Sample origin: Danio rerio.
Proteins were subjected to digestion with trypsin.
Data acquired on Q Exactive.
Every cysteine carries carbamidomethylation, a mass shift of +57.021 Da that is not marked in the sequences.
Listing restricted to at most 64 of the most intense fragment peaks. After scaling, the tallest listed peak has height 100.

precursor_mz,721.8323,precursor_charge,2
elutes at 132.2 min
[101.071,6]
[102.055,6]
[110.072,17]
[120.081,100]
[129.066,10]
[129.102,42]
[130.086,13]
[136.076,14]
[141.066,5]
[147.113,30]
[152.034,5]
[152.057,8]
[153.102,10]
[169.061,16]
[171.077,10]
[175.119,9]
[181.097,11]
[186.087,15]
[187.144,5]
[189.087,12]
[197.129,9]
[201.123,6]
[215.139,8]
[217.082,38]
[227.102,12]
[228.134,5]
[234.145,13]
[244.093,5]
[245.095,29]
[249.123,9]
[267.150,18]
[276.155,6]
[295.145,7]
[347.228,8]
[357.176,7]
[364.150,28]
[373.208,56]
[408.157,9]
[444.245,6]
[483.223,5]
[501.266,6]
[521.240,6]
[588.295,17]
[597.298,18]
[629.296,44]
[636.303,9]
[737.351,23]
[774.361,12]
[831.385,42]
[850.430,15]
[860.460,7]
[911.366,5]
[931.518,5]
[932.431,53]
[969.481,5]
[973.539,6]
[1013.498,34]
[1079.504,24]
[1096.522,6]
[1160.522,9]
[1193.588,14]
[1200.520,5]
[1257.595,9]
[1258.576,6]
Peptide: TDFFTGGESGAPEK
Certainty: high, 90%
Elemental formula: C63H91N15O24 | Calculated mass: 1441.6361 Da | Precursor mass error: +9.6 ppm | Bonds covered: 11 of 13 | Protein's organism: Danio rerio | Observed mass: 1441.650 Da
Labelled peaks: 101.071: int GA-28, 102.055: immonium E, 120.081: immonium F, 129.066: int GA, 129.102: y1-18, 130.086: y1-17, 147.113: y1, 189.087: a2, 217.082: b2, 227.102: int PE, 244.093: int GGE, 249.123: int FT, 267.150: int FF-28, 276.155: y2, 295.145: int FF, 364.150: b3, 373.208: y3, 444.245: y4, 501.266: y5, 588.295: y6, 774.361: y8, 831.385: y9, 932.431: y10, 1079.504: y11
Apparently also in the isolation window: GQPM[+15.9949]YLTCELSK [z=2] - 186.087: b2, 234.145: y2, 347.228: y3, 636.303: y5, 737.351: y6, 850.430: y7, 1013.498: y8